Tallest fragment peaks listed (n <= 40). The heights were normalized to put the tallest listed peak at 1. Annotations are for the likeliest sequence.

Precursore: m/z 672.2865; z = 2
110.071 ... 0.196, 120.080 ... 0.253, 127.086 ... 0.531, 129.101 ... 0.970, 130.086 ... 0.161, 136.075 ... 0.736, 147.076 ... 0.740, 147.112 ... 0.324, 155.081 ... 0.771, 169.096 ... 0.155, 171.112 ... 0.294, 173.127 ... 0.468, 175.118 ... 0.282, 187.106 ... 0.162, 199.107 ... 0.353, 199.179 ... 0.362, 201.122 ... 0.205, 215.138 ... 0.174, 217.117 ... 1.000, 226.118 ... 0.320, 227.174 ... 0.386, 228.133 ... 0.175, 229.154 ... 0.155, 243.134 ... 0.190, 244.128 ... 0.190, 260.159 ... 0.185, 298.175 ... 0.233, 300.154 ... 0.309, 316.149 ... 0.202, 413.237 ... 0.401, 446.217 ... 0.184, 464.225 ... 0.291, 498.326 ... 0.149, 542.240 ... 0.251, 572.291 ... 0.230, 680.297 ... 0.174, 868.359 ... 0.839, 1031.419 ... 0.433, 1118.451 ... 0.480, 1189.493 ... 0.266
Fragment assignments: a2 127.086 | imm(Y) 136.075 | b2 155.081 | y1 175.118 | b3 226.118 | y4-H2O 446.217 | y4 464.225 | y6 680.297 | y8 868.359 | y9 1031.419 | y10 1118.451 | y11 1189.493
Match: GPASYGMTDTMGR
Confidence in the match: near certain, 99%
Error: -4.6 ppm
Intensity explained: 37%
Cleavages seen: 7 of 12
Neutral mass: 1342.558 Da
Stretches of unproven order: G1-P2, G6-M7, T8-D9, T10-G12

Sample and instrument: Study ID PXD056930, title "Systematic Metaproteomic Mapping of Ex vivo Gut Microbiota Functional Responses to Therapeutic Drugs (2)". The sample: organism: human gut metagenome; material: feces (ex vivo cultured gut microbiota). Protease: trypsin. The measurements used Orbitrap Exploris 480 as the mass spectrometer and HCD for fragmentation.